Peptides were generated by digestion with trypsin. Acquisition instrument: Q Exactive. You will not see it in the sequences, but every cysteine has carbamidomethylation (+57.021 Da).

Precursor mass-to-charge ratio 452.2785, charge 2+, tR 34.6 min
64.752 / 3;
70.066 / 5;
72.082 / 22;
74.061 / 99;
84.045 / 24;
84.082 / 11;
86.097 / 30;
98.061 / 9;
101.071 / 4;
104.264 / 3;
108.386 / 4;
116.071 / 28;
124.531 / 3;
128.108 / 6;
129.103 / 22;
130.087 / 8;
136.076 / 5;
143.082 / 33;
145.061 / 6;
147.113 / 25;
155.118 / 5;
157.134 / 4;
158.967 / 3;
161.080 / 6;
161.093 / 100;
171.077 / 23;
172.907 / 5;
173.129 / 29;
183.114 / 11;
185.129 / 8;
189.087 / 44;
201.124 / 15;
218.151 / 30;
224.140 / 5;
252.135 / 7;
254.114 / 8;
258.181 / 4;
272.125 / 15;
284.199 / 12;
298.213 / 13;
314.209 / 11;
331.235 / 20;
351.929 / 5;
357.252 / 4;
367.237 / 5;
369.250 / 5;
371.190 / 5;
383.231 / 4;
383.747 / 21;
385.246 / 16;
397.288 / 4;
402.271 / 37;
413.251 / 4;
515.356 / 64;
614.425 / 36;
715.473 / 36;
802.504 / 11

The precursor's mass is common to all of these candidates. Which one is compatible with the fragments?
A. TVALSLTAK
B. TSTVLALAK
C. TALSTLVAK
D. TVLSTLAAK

TSTVLALAK, listed as B. How many b and y ions does each candidate match? 5 for A, 10 for B, 3 for C and 6 for D.

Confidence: secure
What each peak is:
- immonium V, 72.082
- a(1), 74.061
- immonium K-17, 84.082
- immonium L/I, 86.097
- y(1)-18, 129.103
- y(1)-17, 130.087
- y(1), 147.113
- LA-28 internal, 157.134
- a(2), 161.093
- b(2)-18, 171.077
- LA internal, 185.129
- b(2), 189.087
- y(2)-17, 201.124
- y(2), 218.151
- y(5)^2, 258.181
- b(3)-18, 272.125
- VLA internal, 284.199
- LAL internal, 298.213
- y(3)-17, 314.209
- y(3), 331.235
- LALA internal, 369.250
- b(4)-18, 371.190
- y(4)-17, 385.246
- y(4), 402.271
- y(5), 515.356
- y(6), 614.425
- y(7), 715.473
- y(8), 802.504